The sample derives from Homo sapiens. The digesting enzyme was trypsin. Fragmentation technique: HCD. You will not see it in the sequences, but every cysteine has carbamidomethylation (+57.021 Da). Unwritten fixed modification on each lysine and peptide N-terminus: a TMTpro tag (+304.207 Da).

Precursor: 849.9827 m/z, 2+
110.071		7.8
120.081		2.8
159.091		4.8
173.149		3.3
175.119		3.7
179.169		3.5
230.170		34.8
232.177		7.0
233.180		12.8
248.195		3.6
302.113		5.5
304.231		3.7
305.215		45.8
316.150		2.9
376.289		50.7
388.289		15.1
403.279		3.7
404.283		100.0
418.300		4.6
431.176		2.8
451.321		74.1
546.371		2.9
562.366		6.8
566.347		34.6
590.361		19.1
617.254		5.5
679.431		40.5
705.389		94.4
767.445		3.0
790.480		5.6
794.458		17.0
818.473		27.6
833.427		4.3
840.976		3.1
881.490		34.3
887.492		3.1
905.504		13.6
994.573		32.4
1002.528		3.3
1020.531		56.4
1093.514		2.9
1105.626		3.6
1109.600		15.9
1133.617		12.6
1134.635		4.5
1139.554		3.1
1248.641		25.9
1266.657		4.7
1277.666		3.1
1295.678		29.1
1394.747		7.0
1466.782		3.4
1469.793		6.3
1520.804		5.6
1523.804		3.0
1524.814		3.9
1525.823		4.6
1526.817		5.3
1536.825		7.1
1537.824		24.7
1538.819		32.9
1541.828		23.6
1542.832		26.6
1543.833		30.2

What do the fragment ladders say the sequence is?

A precursor at m/z 849.9827 with charge 2+ means a neutral mass of 1697.951 Da.

y series | from C-terminus | start H2O + H+ (19.018):
y1 451.321: +432.303 = K(+304.21)
y2 566.347: +115.026 = D
y3 679.431: +113.084 = L/I
y4 794.458: +115.027 = D
y5 881.490: +87.032 = S
y6 994.573: +113.083 = L/I
y7 1109.600: +115.027 = D
y8 1295.678: +186.078 = W
Beyond the last y ion, up to the whole peptide (MH+): 403.28 = V with the terminal +304.21

The b series is read from the N-terminus and starts from a proton (1.007):
b1 404.283: +403.276 = V with the terminal +304.21
b2 590.361: +186.078 = W
b3 705.389: +115.028 = D
b4 818.473: +113.084 = L/I
b5 905.504: +87.031 = S
b6 1020.531: +115.027 = D
b7 1133.617: +113.086 = L/I
b8 1248.641: +115.024 = D
Beyond the last b ion, up to the whole peptide (MH+, less water): 432.31 = K(+304.21)

Sequence matched: VWDLSDIDK (theoretical mass 1697.949 Da). Caveat: nothing in these steps tells L from I.

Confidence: 99%
Ions assigned:
m/z 451.321: y1 +K
m/z 566.347: y2 +D
m/z 679.431: y3 +I
m/z 794.458: y4 +D
m/z 881.490: y5 +S
m/z 994.573: y6 +L
m/z 1109.600: y7 +D
m/z 1295.678: y8 +W
m/z 404.283: b1 +V
m/z 590.361: b2 +W
m/z 705.389: b3 +D
m/z 818.473: b4 +L
m/z 905.504: b5 +S
m/z 1020.531: b6 +D
m/z 1133.617: b7 +I
m/z 1248.641: b8 +D
m/z 1277.666: y8-H2O
m/z 887.492: b5-H2O
m/z 1002.528: b6-H2O
m/z 376.289: a1
m/z 562.366: a2
m/z 790.480: a4
m/z 1105.626: a7
m/z 840.976: precursor-H2O++
m/z 302.113: WD internal
m/z 316.150: DLS internal
m/z 431.176: DLSD internal
m/z 159.091: Imm-W
m/z 305.215: whole tag